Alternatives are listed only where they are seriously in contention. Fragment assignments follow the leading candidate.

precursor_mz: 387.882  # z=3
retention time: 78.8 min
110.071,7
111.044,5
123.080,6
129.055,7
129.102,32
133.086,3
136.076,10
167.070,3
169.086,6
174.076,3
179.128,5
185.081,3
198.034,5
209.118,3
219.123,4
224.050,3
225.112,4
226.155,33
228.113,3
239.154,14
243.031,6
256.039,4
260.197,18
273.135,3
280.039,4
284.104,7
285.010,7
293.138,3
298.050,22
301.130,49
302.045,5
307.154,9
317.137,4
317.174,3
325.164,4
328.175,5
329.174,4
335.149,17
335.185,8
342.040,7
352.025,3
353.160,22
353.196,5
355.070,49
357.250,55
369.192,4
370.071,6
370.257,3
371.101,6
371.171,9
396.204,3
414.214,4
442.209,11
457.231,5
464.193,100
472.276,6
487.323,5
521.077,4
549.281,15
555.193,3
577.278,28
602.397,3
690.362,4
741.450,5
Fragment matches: H immonium at 110.071, Y immonium at 136.076, y3^2 at 179.128, int. PK at 226.155, y2 at 260.197, a2 at 273.135, b2 at 301.130, y3 at 357.250, int. HYL at 414.214, b3 at 464.193, y4 at 472.276, a4 at 549.281, b4 at 577.278, b5 at 690.362
Candidate: YHYLLDPKI
P(correct): 99%
Modifications: none
Formula: C57H84N12O14
Calculated monoisotopic mass: 1160.6230 Da
Matched intensity: 48%
Bond coverage: 6 of 8
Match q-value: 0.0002
Neutral mass: 1160.624 Da
Order not shown by the fragments: Y1-H2, K8-I9

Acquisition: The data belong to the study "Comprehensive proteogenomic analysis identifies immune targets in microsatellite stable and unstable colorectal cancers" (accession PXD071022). The sample was prepared from Homo sapiens. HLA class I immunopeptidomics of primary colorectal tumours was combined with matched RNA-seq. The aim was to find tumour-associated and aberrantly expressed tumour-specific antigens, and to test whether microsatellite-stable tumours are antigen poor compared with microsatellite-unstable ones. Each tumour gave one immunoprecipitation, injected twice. No protease was added before measurement. Measured on Orbitrap Ascend.